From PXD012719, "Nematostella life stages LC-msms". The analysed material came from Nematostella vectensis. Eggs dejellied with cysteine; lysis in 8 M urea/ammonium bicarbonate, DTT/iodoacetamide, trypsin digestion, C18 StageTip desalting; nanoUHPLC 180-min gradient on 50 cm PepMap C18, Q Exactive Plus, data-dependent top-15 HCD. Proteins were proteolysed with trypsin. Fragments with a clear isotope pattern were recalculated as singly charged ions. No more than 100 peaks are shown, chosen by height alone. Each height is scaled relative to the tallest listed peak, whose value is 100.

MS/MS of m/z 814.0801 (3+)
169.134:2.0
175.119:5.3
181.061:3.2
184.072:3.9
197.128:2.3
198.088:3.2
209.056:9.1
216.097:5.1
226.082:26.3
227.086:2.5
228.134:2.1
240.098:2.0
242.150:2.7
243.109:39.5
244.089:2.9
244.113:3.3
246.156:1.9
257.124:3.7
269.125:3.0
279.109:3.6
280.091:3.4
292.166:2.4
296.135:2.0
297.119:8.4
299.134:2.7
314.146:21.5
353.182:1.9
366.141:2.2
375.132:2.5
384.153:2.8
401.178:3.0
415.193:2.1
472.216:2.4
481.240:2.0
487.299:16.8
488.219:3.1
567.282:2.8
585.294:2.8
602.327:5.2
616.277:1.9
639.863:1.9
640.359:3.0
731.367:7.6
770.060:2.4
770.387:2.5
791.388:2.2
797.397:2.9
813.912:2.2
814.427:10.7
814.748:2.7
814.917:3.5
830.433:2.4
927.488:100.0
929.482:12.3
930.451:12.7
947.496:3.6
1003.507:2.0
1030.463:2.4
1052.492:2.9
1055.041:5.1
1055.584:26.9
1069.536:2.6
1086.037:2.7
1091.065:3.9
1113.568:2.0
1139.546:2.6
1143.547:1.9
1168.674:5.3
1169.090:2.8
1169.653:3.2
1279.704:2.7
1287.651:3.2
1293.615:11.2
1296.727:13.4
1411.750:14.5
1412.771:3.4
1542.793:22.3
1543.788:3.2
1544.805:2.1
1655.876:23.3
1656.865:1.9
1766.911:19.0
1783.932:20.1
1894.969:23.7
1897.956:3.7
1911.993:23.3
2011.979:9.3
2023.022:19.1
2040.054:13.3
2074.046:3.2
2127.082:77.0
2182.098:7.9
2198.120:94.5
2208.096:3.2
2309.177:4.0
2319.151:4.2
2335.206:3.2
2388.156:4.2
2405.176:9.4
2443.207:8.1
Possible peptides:
* NQASQQQLMDQLKPVEDQIAR (0.99)
Molecular formula: C101H170N32O36S | Cleavages seen: 18 of 20 | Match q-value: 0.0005 | Protein: Talin (NEMVEDRAFT_v1g159935, A7RL15) | Protein positions: 961-981 | Taxon: Nematostella vectensis | Stretches of unproven order: N1-Q2, Q18-I19
What each peak is:
175.119: y1
246.156: y2
487.299: y4
602.327: y5
731.367: y6
830.433: y7
927.488: y8
1055.584: y9
1168.674: y10
1296.727: y11
1411.750: y12
1542.793: y13
1655.876: y14
1783.932: y15
1911.993: y16
2040.054: y17
2127.082: y18
2198.120: y19
243.109: b2
314.146: b3
401.178: b4
585.294: y5-NH3
1279.704: y11-NH3
639.863: y11-H2O^2
640.359: y11-NH3^2
1766.911: y15-NH3
1894.969: y16-NH3
947.496: y16-H2O^2
2023.022: y17-NH3
1055.041: y18-H2O^2
226.082: b2-NH3
296.135: b3-H2O
297.119: b3-NH3
384.153: b4-NH3
169.134: internal PV-CO
197.128: internal PV
198.088: internal SQ-H2O
216.097: internal SQ
242.150: internal QL
257.124: internal QQ
375.132: internal MDQ
415.193: internal QASQ
472.216: internal SQQQ
488.219: internal QLMD
227.086: b2-NH3 M+1
244.113: b2 M+1
1543.788: y13 M+1